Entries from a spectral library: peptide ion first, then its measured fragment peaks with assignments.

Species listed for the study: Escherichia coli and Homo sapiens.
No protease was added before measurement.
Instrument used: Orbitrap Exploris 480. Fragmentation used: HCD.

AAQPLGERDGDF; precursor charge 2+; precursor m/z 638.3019
110.071 [7]
111.718 [4]
111.830 [2]
115.087 [11] = a2
120.081 [6] = imm. F
129.066 [1]
129.102 [15]
136.076 [3]
143.082 [14] = b2
160.108 [4]
166.086 [4] = y1
171.113 [1] = int(LG)
173.129 [1]
183.077 [1]
183.149 [7] = int(PL-CO)
200.103 [5] = int(AQ)
202.082 [1]
208.108 [1]
209.091 [2]
211.144 [3] = int(PL)
226.155 [2]
228.096 [2]
240.134 [1]
243.146 [2] = a3
271.140 [8] = b3
339.204 [1] = int(QPL)
359.192 [1]
368.192 [1] = b4
420.695 [1]
449.757 [1]
450.255 [3]
475.725 [1]
484.726 [1]
503.236 [12] = y9 2+
553.313 [1] = int(PLGER)
558.259 [12] = y10-H2O 2+
609.260 [4] = y5
630.237 [2]
668.337 [1] = int(PLGERD)
713.473 [2]
738.296 [3]
743.348 [2]
795.327 [25] = y7
800.507 [3]
835.924 [1]
836.409 [2]
840.384 [12]
858.394 [4]
882.446 [2]
892.473 [1]
908.411 [13] = y8
916.532 [2]
951.415 [4]
987.450 [3] = y9-H2O
988.447 [3] = y9-H2O 13C
995.515 [1]
1005.464 [100] = y9
1116.497 [6] = y10-NH3
1133.522 [1] = y10
Conf.: almost certain

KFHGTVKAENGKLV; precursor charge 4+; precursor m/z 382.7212
110.071 [41] = imm. H
118.087 [20] = y1
120.081 [20] = imm. F
129.102 [100]
136.076 [16]
156.077 [7]
159.093 [5]
159.113 [9]
170.093 [6]
173.129 [10]
175.119 [6]
182.031 [5]
182.082 [5]
184.608 [18]
186.124 [19]
195.113 [5]
198.605 [14] = b3-NH3 2+
201.123 [6]
203.059 [9]
231.171 [9] = y2
257.141 [8]
283.142 [5]
285.134 [12]
337.943 [6]
341.147 [5]
358.211 [8]
361.214 [5]
362.463 [6]
366.963 [8]
367.219 [5]
373.965 [8]
374.213 [8]
378.464 [21] = prec-NH3 4+
378.718 [15] = prec-NH3 4+ 13C
379.026 [5]
389.253 [5]
413.241 [6]
416.223 [5]
416.289 [7] = y4
418.237 [6] = y12 3+
421.889 [8]
450.279 [6]
455.602 [7]
465.591 [5]
467.263 [7] = y13 3+
471.265 [9]
491.274 [6]
501.316 [9]
518.293 [11]
519.280 [7]
524.280 [5]
530.326 [6] = y5
542.278 [5]
544.840 [5]
558.326 [5] = y11 2+
559.308 [5]
568.801 [5]
577.307 [9]
585.310 [7] = b11 2+
613.334 [6]
618.859 [5]
635.335 [6]
649.346 [6]
730.414 [6] = y7
Conf.: almost certain